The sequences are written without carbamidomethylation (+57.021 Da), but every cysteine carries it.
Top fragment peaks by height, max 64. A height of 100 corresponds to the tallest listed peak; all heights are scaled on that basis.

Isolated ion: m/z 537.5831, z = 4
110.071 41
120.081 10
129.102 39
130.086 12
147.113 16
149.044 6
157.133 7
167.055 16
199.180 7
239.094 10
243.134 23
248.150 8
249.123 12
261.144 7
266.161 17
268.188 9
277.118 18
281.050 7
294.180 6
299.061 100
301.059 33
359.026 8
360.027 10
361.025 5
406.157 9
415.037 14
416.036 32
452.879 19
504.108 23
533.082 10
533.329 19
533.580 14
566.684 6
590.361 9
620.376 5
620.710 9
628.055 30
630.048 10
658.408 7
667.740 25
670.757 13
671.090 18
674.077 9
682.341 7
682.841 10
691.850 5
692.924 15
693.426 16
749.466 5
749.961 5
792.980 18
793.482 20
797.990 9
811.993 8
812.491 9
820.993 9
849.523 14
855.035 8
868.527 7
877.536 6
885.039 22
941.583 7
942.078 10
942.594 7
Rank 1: HKIALSIQKLRERQSVLK
Posterior probability: 99%
Could also be: none
Calculated monoisotopic mass: 2146.3062 Da
Precursor error: -1.4 ppm
Share of listed intensity explained: 46%
Precursor neutral mass: 2146.303 Da
Residues whose order the peaks leave open: Q8-V16
Fragment matches: H immonium (110.071) | y1-H2O (129.102) | y1-NH3 (130.086) | y1 (147.113) | b2-H2O (248.150) | b2 (266.161) | prec-H2O^4+ (533.082) | prec-NH3^4+ (533.329) | prec-NH3^4+ isotope (533.580) | y14^3+ (566.684) | y15^3+ (590.361) | y10-NH3^2+ (620.376) | y16^3+ (628.055) | b16^3+ (630.048) | b17^3+ (667.740) | y17^3+ (670.757) | y17^3+ isotope (671.090) | y11^2+ (692.924) | y11^2+ isotope (693.426) | y12^2+ (749.466) | y12^2+ isotope (749.961) | y13^2+ (792.980) | y13^2+ isotope (793.482) | y14^2+ (849.523) | y15^2+ (885.039) | y16^2+ (941.583) | y16^2+ isotope (942.078)

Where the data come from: Sample species: Homo sapiens. Protease: trypsin. Which fragmentation method? HCD.